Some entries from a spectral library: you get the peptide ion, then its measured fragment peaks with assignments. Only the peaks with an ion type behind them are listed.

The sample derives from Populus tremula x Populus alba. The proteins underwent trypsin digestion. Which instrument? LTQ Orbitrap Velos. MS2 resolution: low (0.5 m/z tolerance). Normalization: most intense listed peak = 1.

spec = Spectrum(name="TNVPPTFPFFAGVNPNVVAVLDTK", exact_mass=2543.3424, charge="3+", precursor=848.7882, peak_list=[(315.10, 0.267, "b3"), (476.30, 0.326, "y4"), (528.48, 0.152, "y10(2+)"), (575.46, 0.149, "y5"), (610.44, 0.155, "b6"), (646.45, 0.227, "y6"), (688.63, 0.141, "b13(2+)"), (745.48, 0.461, "y7"), (746.50, 0.166, "y7 isotope"), (757.44, 0.645, "b7"), (758.41, 0.249, "b7 isotope"), (894.82, 0.324, "y17(2+)"), (968.31, 0.191, "y18(2+)"), (1035.45, 0.241, "b20(2+)"), (1055.66, 1.000, "y10"), (1056.66, 0.532, "y10 isotope"), (1115.89, 0.903, "y21(2+)"), (1169.68, 0.597, "y11"), (1170.69, 0.379, "y11 isotope"), (1219.77, 0.148, "b11"), (1276.65, 0.192, "b12"), (1277.71, 0.156, "b12 isotope"), (1489.87, 0.138, "b14")])
ID confidence: 99%

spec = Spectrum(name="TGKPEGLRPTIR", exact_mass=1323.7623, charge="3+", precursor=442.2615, peak_list=[(342.13, 0.040, "b7(2+)"), (384.08, 0.065, "b4"), (389.64, 0.089, "y10(3+)"), (397.69, 0.067, "y7-18(2+)"), (406.74, 0.079, "y7(2+)"), (519.95, 1.000, "y9(2+)"), (583.86, 0.032, "y10(2+)"), (612.56, 0.021, "y11(2+)")])
ID confidence: 99%

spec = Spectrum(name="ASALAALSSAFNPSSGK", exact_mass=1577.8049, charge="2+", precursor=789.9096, peak_list=[(475.22, 0.517, "y5"), (589.30, 0.625, "y6"), (598.46, 0.172, "b7"), (685.46, 0.232, "b8"), (736.40, 1.000, "y7"), (737.34, 0.401, "y7 isotope"), (754.37, 0.616, "y16(2+) or b9-18"), (780.53, 0.698, "precursor-18(2+)"), (807.51, 0.377, "y8"), (825.51, 0.426, "b10-18"), (826.51, 0.247, "b10-18 isotope"), (843.56, 0.184, "b10"), (894.58, 0.371, "y9"), (981.50, 0.471, "y10"), (982.47, 0.209, "y10 isotope"), (990.57, 0.322, "b11"), (1094.55, 0.187, "y11"), (1104.63, 0.427, "b12")])
ID confidence: 99%

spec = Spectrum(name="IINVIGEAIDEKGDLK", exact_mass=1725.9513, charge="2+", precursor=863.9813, peak_list=[(341.21, 0.168, "b3"), (440.32, 0.337, "b4"), (560.40, 0.170, "y5"), (689.34, 0.334, "y6"), (694.27, 0.143, "y13(2+)"), (734.49, 0.113, "b14(2+)"), (739.44, 0.119, "b7"), (751.30, 0.305, "y14(2+)"), (804.62, 0.363, "y7"), (810.52, 0.201, "b8"), (917.57, 0.251, "y8"), (918.50, 0.163, "y8 isotope"), (988.67, 0.345, "y9"), (989.66, 0.102, "y9 isotope"), (1117.74, 0.141, "y10"), (1174.66, 1.000, "y11"), (1175.74, 0.512, "y11 isotope"), (1287.81, 0.502, "y12"), (1288.82, 0.271, "y12 isotope"), (1467.90, 0.343, "b14"), (1468.95, 0.254, "b14 isotope"), (1500.92, 0.105, "y14")])
ID confidence: 99%